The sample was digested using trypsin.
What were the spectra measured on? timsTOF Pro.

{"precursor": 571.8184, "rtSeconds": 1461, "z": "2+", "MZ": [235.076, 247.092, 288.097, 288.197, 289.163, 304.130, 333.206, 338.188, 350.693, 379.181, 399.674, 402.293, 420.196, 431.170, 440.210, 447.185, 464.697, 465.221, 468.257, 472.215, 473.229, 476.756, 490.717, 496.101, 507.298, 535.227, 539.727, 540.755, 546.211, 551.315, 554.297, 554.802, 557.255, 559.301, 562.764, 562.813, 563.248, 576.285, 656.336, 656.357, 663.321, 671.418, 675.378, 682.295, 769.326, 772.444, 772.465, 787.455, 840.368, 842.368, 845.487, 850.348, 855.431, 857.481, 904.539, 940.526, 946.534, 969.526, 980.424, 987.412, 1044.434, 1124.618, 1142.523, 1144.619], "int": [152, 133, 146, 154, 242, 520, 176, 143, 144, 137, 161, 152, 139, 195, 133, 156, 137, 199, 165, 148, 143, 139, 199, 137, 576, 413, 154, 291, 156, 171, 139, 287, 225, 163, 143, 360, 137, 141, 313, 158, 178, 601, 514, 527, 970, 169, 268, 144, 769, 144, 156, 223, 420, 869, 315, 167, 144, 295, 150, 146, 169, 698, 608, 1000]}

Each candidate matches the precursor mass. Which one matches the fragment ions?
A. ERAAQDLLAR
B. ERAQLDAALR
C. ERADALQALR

Selected: C, ERADALQALR.

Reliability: very high, 99%
Peaks accounted for:
472.215 b4
507.298 y9²⁺
562.813 precursor-H2O²⁺
656.336 b6
671.418 y6
855.431 b8
857.481 y8
Likely also present: VGM(ox)ASFDMNR, 2+, precursor 572.25. Ions: y2 289.163, b3 304.130, y4 535.227, y5 682.295, y6 769.326, y7 840.368